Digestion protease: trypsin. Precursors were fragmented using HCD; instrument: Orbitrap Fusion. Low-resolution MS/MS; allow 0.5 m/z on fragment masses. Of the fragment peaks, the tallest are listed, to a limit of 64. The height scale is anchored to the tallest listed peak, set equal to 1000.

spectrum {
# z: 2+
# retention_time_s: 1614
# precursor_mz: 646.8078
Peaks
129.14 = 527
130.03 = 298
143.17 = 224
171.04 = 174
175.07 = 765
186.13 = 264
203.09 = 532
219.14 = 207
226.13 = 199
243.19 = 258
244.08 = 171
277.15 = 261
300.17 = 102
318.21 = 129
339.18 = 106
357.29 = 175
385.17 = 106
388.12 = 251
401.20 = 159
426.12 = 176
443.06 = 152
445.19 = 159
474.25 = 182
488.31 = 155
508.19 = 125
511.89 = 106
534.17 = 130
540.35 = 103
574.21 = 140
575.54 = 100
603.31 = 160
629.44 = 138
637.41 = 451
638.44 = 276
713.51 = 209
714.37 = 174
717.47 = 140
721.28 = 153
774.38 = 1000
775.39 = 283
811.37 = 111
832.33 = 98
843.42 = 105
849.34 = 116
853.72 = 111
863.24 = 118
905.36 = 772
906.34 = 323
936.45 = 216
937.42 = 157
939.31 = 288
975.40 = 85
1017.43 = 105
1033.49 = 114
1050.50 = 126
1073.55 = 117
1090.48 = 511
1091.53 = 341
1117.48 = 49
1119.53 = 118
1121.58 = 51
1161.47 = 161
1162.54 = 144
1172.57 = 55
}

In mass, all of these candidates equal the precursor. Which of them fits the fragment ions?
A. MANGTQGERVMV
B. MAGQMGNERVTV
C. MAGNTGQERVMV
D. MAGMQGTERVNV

B, sequence MAGQMGNERVTV.

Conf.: very high
Fragment matches: 774.38: y7+, 905.36: y8+, 175.07: a2+, 203.09: b2+, 1090.48: y10+, 637.41: parent-H2O++, 1091.53: y10+ iso1, 906.34: y8+ iso1, 775.39: y7+ iso1, 388.12: b4+, 219.14: y2+, 474.25: y4+, 1161.47: y11+, 603.31: y5+, 488.31: b9++, 1162.54: y11+ iso1, 717.47: y6+, 318.21: y3+, 1033.49: y9+, 300.17: y3-H2O+, 975.40: b9+